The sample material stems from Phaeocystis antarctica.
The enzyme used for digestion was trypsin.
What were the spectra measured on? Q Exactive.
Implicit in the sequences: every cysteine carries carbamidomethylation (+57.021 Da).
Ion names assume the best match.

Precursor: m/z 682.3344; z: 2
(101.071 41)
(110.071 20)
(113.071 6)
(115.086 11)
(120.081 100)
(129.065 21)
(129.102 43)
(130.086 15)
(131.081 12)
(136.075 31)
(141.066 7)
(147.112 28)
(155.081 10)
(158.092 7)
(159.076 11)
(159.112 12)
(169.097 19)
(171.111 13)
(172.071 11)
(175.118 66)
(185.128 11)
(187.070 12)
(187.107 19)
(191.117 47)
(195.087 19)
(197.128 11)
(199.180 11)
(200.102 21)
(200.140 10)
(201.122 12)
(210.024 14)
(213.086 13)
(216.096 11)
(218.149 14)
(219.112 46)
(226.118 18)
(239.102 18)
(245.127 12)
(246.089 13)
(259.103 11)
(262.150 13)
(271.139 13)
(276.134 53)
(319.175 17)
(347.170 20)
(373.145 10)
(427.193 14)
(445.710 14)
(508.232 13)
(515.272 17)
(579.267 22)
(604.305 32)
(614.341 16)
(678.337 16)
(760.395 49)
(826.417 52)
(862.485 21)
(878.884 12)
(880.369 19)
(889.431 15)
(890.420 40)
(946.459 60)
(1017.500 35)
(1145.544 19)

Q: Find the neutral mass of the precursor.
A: 1362.654 Da, the result of (m/z minus 1.00728) times 2.

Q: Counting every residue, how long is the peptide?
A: Length: 15 residues.

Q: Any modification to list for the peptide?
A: Nope.

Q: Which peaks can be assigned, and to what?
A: imm. F at 120.08, y1-17 at 158.09, y1 at 175.12, a2 at 191.12, int AGA at 200.10, b2 at 219.11, int AGAA at 271.14, b3 at 276.13, a4 at 319.18, b4 at 347.17, y6 at 604.31, y8 at 760.40, y9 at 889.43, y10 at 946.46, y11 at 1017.50, y13 at 1145.54

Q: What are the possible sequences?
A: FAGAAGEGVSGVADR [99%]

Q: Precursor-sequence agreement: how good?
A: Compared with the calculated m/z (682.3337), the error amounts to +1.1 ppm.

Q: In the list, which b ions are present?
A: b2, b3 and b4.

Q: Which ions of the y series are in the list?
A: y1, y6, y8, y9, y10, y11 and y13.